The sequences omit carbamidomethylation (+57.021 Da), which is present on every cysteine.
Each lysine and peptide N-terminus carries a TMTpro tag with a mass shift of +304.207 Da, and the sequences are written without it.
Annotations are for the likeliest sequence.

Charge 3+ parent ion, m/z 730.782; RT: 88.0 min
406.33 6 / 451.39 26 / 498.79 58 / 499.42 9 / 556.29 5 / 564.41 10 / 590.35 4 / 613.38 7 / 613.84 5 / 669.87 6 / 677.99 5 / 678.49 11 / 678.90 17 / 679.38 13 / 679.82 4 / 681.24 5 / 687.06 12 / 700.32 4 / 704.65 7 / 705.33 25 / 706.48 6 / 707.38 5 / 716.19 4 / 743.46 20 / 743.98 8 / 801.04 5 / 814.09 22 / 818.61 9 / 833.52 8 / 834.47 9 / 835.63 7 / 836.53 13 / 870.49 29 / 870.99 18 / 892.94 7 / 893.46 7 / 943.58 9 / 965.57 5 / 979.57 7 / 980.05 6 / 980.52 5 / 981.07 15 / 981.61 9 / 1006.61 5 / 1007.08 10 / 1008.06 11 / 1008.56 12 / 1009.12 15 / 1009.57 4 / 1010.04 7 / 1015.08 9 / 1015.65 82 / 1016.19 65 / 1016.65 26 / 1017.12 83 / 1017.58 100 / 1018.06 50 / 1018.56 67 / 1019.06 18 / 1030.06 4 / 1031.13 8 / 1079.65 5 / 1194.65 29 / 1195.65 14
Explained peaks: 451.39 is y1, 564.41 is y2, 498.79 is y3 2+, 613.38 is y5 2+, 687.06 is y6 2+, 743.46 is y7 2+, 801.04 is y8 2+, 836.53 is y9 2+, 406.33 is b1, 590.35 is b3, 705.33 is b4, 818.61 is b5, 965.57 is b6, 1079.65 is b7, 1194.65 is b8, 814.09 is b9 2+, 870.49 is b10 2+, 706.48 is b4 isotope, 1195.65 is b8 isotope
Proposed sequence: TLADIFNDKIK
Assignment confidence: very strong, 99%
Taxon: Streptomyces formicae

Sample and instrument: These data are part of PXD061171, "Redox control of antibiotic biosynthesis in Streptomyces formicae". The biological source of the sample is Streptomyces formicae. Experimental condition: material: whole-cell biomass; medium: SFM agar; time: 5 days growth. For digestion, trypsin was used. Instrument and fragmentation method: Orbitrap Eclipse, CID. Low-resolution MS/MS; allow 0.5 m/z on fragment masses.